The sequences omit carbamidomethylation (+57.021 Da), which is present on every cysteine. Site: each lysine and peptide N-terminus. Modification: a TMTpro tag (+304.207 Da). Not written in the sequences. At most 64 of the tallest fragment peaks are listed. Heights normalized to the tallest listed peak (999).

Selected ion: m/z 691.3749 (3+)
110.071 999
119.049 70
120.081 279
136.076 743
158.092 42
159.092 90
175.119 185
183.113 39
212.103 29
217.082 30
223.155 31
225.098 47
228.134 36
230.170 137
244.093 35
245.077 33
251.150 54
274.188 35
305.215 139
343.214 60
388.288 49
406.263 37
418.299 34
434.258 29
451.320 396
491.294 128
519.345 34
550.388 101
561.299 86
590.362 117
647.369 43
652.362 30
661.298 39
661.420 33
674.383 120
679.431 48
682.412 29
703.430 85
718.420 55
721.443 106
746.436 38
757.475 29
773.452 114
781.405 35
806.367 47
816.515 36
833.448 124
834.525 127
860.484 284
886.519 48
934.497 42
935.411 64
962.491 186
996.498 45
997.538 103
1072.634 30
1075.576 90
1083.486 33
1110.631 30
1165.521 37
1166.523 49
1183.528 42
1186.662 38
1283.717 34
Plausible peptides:
1) WVQDELHSVLGLSER, probability 99%
Modified residues: only the fixed ones
Chemical formula: C86[13C]7H147N23[15N]2O28
Calculated monoisotopic mass: 2071.1023 Da
Mass error: +0.3 ppm
Matched intensity: 50%
From protein: Pre-mRNA-splicing factor ATP-dependent RNA helicase DHX16 (DHX16, O60231)
Protein positions: 10-24
Organism: Homo sapiens
Measured neutral mass: 2071.103 Da
Peak identities: 175.12 = y1, 561.30 = y5, 674.38 = y6, 773.45 = y7, 860.48 = y8, 997.54 = y9, 1110.63 = y10, 491.29 = b1, 590.36 = b2, 718.42 = b3, 833.45 = b4, 962.49 = b5, 1075.58 = b6, 158.09 = y1-NH3, 934.50 = a5, 217.08 = internal SE, 223.16 = internal LH-CO, 225.10 = internal HS, 228.13 = internal VQ, 244.09 = internal QD, 245.08 = internal DE, 251.15 = internal LH, 110.07 = imm. H, 159.09 = imm. W, 305.22 = tag ion

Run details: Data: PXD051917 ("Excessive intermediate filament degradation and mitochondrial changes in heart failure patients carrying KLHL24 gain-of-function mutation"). Biological source: Homo sapiens. Protease: trypsin. Acquisition: HCD on Orbitrap Exploris 480.